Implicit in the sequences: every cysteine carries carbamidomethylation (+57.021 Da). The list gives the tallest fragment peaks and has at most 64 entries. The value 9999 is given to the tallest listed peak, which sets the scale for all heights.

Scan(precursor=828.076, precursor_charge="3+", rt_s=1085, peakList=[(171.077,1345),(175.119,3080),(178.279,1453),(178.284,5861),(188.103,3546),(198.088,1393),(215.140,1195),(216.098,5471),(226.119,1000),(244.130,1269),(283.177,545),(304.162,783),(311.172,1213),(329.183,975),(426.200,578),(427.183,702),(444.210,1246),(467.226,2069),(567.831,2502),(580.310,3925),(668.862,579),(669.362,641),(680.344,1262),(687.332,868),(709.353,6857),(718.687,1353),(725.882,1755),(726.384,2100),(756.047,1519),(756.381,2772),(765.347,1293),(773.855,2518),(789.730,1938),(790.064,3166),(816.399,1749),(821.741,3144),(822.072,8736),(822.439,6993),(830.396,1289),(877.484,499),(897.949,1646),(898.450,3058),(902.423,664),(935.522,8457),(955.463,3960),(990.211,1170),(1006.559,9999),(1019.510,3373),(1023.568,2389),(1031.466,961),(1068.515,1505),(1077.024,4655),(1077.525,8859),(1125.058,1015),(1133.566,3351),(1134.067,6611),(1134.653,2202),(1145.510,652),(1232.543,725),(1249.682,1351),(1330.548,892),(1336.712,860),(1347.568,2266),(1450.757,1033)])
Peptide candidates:
* NTLDKDNTENSDKALLEIYER at M+1 [probable, 90%]
PTMs: none | Molecular formula: C104H169N29O41 | Calculated monoisotopic mass: 2480.2031 Da | Intensity explained: 89% | Backbone bonds with an ion: 19 of 20 | Neutral mass: 2481.206 Da (M+1 peak)
Peak identities:
y1: 175.119
a2: 188.103
b2-H2O: 198.088
internal-TL: 215.140
b2: 216.098
internal-DK: 244.130
y2: 304.162
b3-H2O: 311.172
b3: 329.183
b4-H2O: 426.200
b4-NH3: 427.183
b4: 444.210
y3: 467.226
y9++: 567.831
y4: 580.310
y11++: 668.862
y11++ 13C: 669.362
b6: 687.332
y5: 709.353
y12++: 725.882
y12++ 13C: 726.384
y19+++: 756.047
y19+++ 13C: 756.381
b14-NH3++: 765.347
b14++: 773.855
y20+++: 789.730
y20+++ 13C: 790.064
p-H2O+++: 821.741
p-NH3+++: 822.072
y6: 822.439
b15++: 830.396
y15++: 897.949
y15++ 13C: 898.450
b8: 902.423
y7: 935.522
y16++: 955.463
y8: 1006.559
y17++: 1019.510
b9: 1031.466
y18-NH3++: 1068.515
y18++: 1077.024
y18++ 13C: 1077.525
y19-NH3++: 1125.058
y19++: 1133.566
y19++ 13C: 1134.067
y9: 1134.653
b10: 1145.510
b11: 1232.543
y10: 1249.682
b12-NH3: 1330.548
y11: 1336.712
b12: 1347.568
y12: 1450.757

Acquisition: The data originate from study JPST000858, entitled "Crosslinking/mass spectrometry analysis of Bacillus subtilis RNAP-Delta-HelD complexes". Sulfo-SDA photo-crosslinking, SDS-PAGE band excision, in-gel digestion, StageTip desalting; 10% injected directly, 90% SEC-fractionated (Superdex Peptide); C18 nanoLC, Orbitrap Fusion Lumos DDA, HCD, charge 3-7+. Recorded for this sample: organism: Bacillus subtilis; material: purified RNA polymerase complex; genotype: RNAP from helD and rpoE (delta) deletion strain; treatment: delta and HelD added; extract: SEC-enriched crosslinked peptides; fraction: SEC fraction 5. The sample was digested using trypsin. The instrument used was Orbitrap Fusion Lumos.